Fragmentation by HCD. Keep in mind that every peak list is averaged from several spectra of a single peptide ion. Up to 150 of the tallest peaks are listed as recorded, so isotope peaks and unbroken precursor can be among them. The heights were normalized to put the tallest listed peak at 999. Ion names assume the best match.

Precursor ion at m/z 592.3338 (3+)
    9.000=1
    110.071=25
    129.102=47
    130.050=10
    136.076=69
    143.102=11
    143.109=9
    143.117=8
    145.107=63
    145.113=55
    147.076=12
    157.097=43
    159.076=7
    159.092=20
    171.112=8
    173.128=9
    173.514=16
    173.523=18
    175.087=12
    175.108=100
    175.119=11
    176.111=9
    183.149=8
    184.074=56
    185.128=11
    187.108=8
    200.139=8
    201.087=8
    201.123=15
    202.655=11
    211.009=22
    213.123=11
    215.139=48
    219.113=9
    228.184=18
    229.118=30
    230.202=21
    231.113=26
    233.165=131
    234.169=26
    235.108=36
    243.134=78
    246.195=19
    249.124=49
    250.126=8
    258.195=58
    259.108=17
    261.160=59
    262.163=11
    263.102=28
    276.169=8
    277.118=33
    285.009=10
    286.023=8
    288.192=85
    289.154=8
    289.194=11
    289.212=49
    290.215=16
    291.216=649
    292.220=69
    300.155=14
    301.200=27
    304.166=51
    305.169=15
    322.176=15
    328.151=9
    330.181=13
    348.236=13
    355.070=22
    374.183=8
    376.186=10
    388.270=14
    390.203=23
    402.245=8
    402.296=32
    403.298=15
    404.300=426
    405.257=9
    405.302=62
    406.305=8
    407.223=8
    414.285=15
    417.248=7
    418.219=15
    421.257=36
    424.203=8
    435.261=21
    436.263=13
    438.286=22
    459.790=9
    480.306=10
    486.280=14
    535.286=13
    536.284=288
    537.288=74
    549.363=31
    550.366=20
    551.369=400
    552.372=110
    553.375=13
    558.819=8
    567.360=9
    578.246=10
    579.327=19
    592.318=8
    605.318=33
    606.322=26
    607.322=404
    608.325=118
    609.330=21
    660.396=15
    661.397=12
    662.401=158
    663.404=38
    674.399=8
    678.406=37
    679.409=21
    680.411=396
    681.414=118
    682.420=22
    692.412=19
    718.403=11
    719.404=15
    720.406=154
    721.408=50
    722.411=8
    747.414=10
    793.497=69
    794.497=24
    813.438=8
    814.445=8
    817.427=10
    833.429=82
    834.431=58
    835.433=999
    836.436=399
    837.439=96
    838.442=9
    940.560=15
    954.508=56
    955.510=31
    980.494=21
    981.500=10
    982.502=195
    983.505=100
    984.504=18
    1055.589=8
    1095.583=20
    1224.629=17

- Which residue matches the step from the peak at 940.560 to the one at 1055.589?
  The gap equals 115.029 and corresponds to aspartate (D), which has a residue mass of 115.027.

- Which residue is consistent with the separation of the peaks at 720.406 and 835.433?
  Spacing 115.027 -> aspartate (D), residue mass 115.027.

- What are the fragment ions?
  136.076 -> immonium Y; 145.107 -> whole tag; 185.128 -> int AL; 201.123 -> int LD-CO; 202.655 -> y2^2+; 215.139 -> int IE-CO; 229.118 -> int LD; 233.165 -> int FI-CO; 234.169 -> int FI-CO isotope; 235.108 -> int DF-CO; 243.134 -> int IE; 249.124 -> int EF-CO; 250.126 -> int EF-CO isotope; 258.195 -> b1; 259.108 -> int EF-H2O; 261.160 -> int FI; 262.163 -> int FI isotope; 263.102 -> int DF; 277.118 -> int EF; 291.216 -> y1; 292.220 -> y1 isotope; 300.155 -> int DAL; 376.186 -> int LDF; 390.203 -> int FIE; 404.300 -> y2; 405.302 -> y2 isotope; 406.305 -> y2 2nd isotope; 421.257 -> b2; 536.284 -> b3; 537.288 -> b3 isotope; 551.369 -> y3; 552.372 -> y3 isotope; 553.375 -> y3 2nd isotope; 579.327 -> a4; 607.322 -> b4; 608.325 -> b4 isotope; 609.330 -> b4 2nd isotope; 662.401 -> y4-H2O; 663.404 -> y4-H2O isotope; 680.411 -> y4; 681.414 -> y4 isotope; 682.420 -> y4 2nd isotope; 692.412 -> a5; 720.406 -> b5; 721.408 -> b5 isotope; 722.411 -> b5 2nd isotope; 793.497 -> y5; 794.497 -> y5 isotope; 817.427 -> b6-H2O; 835.433 -> b6; 836.436 -> b6 isotope; 837.439 -> b6 2nd isotope; 838.442 -> b6 3rd isotope; 940.560 -> y6; 954.508 -> a7; 955.510 -> a7 isotope; 982.502 -> b7; 983.505 -> b7 isotope; 984.504 -> b7 2nd isotope; 1055.589 -> y7; 1095.583 -> b8; 1224.629 -> b9

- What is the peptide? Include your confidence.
  [iTRAQ4plex]-IYDALDFIEFIK[iTRAQ4plex]
Probability correct: 99%

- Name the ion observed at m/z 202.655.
  At m/z 202.655: y2^2+, corresponding to the last 2 residues (IK), charge 2+.

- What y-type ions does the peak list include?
  y1, y2, y3, y4, y5, y6 and y7.